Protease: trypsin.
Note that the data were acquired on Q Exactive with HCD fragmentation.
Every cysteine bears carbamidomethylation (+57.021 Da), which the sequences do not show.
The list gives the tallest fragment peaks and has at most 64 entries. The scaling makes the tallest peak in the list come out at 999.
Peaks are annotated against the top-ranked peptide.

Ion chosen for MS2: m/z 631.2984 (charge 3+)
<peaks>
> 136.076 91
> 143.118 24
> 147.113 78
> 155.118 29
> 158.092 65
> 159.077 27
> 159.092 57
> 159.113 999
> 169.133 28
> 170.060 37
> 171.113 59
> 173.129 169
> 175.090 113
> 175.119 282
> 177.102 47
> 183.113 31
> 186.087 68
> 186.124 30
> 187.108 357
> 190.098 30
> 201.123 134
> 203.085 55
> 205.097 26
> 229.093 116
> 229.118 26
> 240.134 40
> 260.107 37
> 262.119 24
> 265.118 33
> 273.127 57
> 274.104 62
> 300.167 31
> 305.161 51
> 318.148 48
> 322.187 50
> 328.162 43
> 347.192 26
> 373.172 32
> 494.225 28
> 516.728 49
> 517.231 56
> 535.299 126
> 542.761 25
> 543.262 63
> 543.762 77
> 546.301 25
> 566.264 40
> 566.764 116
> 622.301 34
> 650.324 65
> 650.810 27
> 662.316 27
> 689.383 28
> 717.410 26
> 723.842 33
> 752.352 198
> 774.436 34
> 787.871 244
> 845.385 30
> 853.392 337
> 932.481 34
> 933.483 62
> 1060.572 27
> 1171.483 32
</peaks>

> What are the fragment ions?
mz,ion
175.119,y1
322.187,y2
535.299,y4
650.324,y5
542.761,y8++
723.842,y11++
752.352,y12++
787.871,y13++
853.392,y14++
187.108,b2
318.148,b3
158.092,y1-NH3
305.161,y2-NH3
159.113,a2
175.090,internal-MA-CO
177.102,internal-GF-CO
203.085,internal-MA
205.097,internal-GF
260.107,internal-MAG
262.119,internal-FN
265.118,internal-TY
136.076,imm. Y

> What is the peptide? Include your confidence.
SVMAGFNTYRDDNVFR
Estimated confidence: 99%